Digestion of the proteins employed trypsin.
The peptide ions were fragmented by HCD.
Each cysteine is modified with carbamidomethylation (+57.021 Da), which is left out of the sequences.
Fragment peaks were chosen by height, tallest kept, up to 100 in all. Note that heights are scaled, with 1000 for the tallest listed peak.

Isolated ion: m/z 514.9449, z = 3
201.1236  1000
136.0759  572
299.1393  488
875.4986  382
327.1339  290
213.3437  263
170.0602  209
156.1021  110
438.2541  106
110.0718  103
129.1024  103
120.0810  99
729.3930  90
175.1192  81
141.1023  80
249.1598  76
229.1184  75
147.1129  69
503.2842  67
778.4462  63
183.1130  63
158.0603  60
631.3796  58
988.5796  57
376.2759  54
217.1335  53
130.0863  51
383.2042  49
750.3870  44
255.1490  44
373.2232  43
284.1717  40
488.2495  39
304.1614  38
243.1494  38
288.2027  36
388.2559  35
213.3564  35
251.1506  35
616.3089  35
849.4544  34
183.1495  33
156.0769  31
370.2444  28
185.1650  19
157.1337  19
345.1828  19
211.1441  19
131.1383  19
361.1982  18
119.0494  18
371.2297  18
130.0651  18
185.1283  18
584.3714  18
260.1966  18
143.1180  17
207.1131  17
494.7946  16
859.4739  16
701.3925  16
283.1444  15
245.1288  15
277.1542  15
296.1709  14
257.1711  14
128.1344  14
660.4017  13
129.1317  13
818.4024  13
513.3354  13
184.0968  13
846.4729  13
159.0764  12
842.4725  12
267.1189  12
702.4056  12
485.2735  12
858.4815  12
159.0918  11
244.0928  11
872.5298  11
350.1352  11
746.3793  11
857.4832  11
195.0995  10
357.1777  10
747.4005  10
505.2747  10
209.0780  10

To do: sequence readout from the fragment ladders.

Precursor at m/z 514.9449 and 3+, hence neutral mass 1541.813 Da.

In the y series, reading runs from the C-terminus and begins at water plus a proton (19.018):
y1 147.1129: +128.0951 = K
y2 260.1966: +113.0837 = L/I
y3 388.2559: +128.0593 = Q
y4 503.2842: +115.0283 = D
y5 631.3796: +128.0954 = K
y6 778.4462: +147.0666 = F
y7 875.4986: +97.0524 = P
y8 988.5796: +113.0810 = L/I
From the last y ion up to MH+: 554.24 = an unassigned stretch

From these steps alone: (554.24 Da)LPFKDQLK. Each L may be isoleucine.

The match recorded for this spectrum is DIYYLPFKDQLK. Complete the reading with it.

DIYY accounts for the 554.24 gap (calc. 554.238).
The peptide's calculated mass is 1541.813 Da.

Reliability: 99%
Matched peaks: 147.1129 y1, 260.1966 y2, 388.2559 y3, 503.2842 y4, 631.3796 y5, 778.4462 y6, 875.4986 y7, 438.2541 y7++, 988.5796 y8, 494.7946 y8++, 229.1184 b2, 129.1024 y1-H2O, 130.0863 y1-NH3, 370.2444 y3-H2O, 371.2297 y3-NH3, 485.2735 y4-H2O, 857.4832 y7-H2O, 201.1236 a2, 183.1495 internal LP-CO, 211.1441 internal LP, 217.1335 internal PF-CO, 244.0928 internal DQ, 245.1288 internal PF, 249.1598 internal IY-CO, 277.1542 internal IY, 299.1393 internal YY-CO, 327.1339 internal YY, 357.1777 internal DQL, 373.2232 internal PFK, 488.2495 internal PFKD, 616.3089 internal PFKDQ, 729.3930 internal PFKDQL, 120.0810 imm F, 136.0759 imm Y, 858.4815 y7-H2O 13C